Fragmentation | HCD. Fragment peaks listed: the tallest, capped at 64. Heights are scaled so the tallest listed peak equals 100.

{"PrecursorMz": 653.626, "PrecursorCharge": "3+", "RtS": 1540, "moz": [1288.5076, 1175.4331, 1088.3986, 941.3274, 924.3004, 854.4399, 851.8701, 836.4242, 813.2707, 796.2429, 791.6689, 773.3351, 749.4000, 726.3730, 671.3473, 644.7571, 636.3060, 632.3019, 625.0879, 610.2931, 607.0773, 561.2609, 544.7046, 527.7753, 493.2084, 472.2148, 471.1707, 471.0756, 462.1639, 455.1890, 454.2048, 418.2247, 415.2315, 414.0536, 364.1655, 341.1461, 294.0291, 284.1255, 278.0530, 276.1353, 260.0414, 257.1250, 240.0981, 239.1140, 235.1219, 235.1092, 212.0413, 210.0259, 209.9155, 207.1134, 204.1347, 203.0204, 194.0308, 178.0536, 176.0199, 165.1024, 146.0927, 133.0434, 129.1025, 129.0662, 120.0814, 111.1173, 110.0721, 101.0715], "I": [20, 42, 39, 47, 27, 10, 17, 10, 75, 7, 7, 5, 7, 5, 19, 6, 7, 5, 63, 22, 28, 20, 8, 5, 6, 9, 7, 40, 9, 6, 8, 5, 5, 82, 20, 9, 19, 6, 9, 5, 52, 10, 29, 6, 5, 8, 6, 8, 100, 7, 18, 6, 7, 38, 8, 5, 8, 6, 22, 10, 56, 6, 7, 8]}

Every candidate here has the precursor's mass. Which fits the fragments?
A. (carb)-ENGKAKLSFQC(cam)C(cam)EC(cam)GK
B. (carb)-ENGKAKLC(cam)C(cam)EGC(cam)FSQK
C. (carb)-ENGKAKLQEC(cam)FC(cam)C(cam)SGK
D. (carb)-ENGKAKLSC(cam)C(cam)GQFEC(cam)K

A
Matched b and y fragment ions: 13 for A, 5 for B, 6 for C and 7 for D.

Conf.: 98%
Assigned peaks:
y6	813.27
immonium F	120.08
y7	941.33
y9	1175.43
y8	1088.40
y7-NH3	924.30
y1-H2O	129.10
y10	1288.51
y3	364.17
b6	671.35
y2	204.13
b8-NH3	854.44
b4	472.21
y7-H2O²⁺	462.16
b4-H2O	454.20
immonium Q	101.07
y8²⁺	544.70
y7²⁺	471.17
y6-NH3	796.24
y10²⁺	644.76
y4	493.21
b4-NH3	455.19
immonium C(cam)	133.04